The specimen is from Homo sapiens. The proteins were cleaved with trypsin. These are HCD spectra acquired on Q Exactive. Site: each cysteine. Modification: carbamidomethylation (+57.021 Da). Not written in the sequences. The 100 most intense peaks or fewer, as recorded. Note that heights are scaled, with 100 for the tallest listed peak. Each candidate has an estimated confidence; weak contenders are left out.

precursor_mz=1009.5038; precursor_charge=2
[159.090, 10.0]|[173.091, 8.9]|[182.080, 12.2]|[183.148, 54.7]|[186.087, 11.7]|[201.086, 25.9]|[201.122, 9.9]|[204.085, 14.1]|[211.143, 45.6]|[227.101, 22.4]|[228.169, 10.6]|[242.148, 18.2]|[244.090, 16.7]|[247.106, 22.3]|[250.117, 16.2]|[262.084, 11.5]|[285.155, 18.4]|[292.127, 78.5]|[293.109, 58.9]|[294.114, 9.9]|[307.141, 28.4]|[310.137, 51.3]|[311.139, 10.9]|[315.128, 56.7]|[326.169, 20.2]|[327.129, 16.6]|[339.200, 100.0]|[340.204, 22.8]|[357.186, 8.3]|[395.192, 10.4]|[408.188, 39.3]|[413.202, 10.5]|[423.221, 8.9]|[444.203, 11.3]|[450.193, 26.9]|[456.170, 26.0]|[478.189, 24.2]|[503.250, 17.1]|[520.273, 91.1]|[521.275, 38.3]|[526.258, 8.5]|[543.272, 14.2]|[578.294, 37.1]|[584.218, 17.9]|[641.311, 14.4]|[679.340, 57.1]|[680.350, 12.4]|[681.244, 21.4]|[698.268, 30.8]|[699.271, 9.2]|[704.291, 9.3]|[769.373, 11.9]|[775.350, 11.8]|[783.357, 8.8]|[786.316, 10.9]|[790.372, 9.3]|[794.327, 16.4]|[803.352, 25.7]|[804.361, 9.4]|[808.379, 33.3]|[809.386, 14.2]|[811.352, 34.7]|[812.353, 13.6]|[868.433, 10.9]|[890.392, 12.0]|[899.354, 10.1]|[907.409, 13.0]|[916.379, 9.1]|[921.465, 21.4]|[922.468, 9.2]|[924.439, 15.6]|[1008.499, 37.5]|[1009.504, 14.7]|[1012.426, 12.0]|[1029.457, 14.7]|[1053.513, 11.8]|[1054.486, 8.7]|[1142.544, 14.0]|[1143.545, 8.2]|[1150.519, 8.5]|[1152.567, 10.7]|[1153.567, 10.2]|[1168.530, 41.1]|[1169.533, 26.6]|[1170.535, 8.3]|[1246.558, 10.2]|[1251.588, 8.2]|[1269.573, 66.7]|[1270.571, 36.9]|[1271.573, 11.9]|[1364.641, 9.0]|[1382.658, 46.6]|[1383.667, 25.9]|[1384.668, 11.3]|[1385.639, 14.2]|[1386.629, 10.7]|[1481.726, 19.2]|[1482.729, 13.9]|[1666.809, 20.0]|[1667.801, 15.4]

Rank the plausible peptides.
FAPDNEQNILWGLPLQY 0.99

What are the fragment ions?
159.090 [imm. W], 182.080 [y1], 292.127 [y2-H2O], 293.109 [y2-NH3], 294.114 [y2-NH3 isotope], 310.137 [y2], 311.139 [y2 isotope], 423.221 [y3], 503.250 [y4-NH3], 520.273 [y4], 521.275 [y4 isotope], 899.354 [b8-NH3], 916.379 [b8], 1009.504 [precursor^2+], 1012.426 [b9-NH3], 1029.457 [b9], 1142.544 [b10], 1143.545 [b10 isotope], 1385.639 [b12]

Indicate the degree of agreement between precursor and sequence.
Error in ppm: -0.7 (calculated m/z 1009.5045).